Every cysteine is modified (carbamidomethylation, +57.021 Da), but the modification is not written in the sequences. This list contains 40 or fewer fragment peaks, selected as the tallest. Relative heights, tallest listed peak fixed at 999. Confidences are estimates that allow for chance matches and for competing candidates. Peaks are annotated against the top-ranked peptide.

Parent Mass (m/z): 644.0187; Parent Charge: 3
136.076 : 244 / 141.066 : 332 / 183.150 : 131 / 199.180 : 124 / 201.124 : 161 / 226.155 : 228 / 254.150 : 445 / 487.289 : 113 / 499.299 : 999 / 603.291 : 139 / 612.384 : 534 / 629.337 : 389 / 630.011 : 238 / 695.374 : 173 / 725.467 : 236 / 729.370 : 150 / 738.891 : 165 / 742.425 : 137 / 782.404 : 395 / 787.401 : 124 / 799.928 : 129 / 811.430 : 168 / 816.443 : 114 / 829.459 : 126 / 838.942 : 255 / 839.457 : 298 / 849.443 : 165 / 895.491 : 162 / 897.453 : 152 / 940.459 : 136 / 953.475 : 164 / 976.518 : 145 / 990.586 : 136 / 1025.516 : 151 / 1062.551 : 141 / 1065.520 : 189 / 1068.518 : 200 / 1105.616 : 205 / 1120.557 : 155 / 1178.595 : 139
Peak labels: 499.299 y4 | 612.384 y5 +L | 725.467 y6 +L | 990.586 y8 +QH | 1105.616 y9 +D | 695.374 y11^2+ +HF | 738.891 y12^2+ +S | 782.404 y13^2+ +S | 838.942 y14^2+ +L | 895.491 y15^2+ +L | 141.066 b1 +[Carbamyl]-P | 254.150 b2 +L | 940.459 b8 | 1068.518 b9 +Q | 603.291 b10^2+ +H | 487.289 y8-17^2+ | 226.155 a2 | 201.124 LS internal
Call: [Carbamyl]-PLLSSHFDQHLLPQRV, probability 0.99
Modifications: carbamylation on the N-terminus | Molecular formula: C87H136N26O24 | Theoretical neutral mass: 1929.0221 Da | Explained intensity: 57% | Backbone bonds with an ion: 11 of 15 | Organism: Homo sapiens | Residues the ladder does not order: H6-F7, P13-V16

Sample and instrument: This one is from Homo sapiens. Fragmented using HCD.